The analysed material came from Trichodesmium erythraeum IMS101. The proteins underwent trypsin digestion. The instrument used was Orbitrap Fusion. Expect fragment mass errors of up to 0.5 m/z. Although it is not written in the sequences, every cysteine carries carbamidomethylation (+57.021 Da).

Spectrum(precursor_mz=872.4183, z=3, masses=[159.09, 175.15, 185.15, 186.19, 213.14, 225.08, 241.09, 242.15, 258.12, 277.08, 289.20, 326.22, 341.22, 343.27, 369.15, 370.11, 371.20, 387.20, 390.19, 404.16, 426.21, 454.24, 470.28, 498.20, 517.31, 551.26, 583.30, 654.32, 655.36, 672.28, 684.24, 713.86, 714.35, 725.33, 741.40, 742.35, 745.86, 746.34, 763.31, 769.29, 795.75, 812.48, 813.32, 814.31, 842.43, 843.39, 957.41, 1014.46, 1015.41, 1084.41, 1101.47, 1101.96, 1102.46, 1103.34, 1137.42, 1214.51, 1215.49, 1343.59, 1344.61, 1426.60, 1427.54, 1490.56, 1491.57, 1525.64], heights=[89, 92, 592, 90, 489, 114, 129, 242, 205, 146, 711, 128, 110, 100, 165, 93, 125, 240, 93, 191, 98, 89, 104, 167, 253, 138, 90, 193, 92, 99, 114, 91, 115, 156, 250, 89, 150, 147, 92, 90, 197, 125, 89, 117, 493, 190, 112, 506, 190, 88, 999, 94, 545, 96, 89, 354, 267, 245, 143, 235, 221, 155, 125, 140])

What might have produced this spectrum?
  IVLQEEQWVM(+15.99)ELSGDTSHLDNR 99%

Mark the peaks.
159.09 (imm W), 175.15 (y1+), 185.15 (a2+), 213.14 (b2+), 289.20 (y2+), 326.22 (b3+), 371.20 (y6++), 387.20 (y3-NH3+), 404.16 (y3+), 454.24 (b4+), 517.31 (y4+), 551.26 (y10++), 583.30 (b5+), 654.32 (y5+), 655.36 (y5+ iso1), 672.28 (y12++), 741.40 (y6+), 742.35 (y6+ iso1), 745.86 (y13++), 812.48 (a7+), 842.43 (y7+), 843.39 (y7+ iso1), 957.41 (y8+), 1014.46 (y9+), 1015.41 (y9+ iso1), 1084.41 (y10-NH3+), 1101.47 (y10+), 1214.51 (y11+), 1215.49 (y11+ iso1), 1343.59 (y12+), 1344.61 (y12+ iso1), 1490.56 (y13+), 1491.57 (y13+ iso1)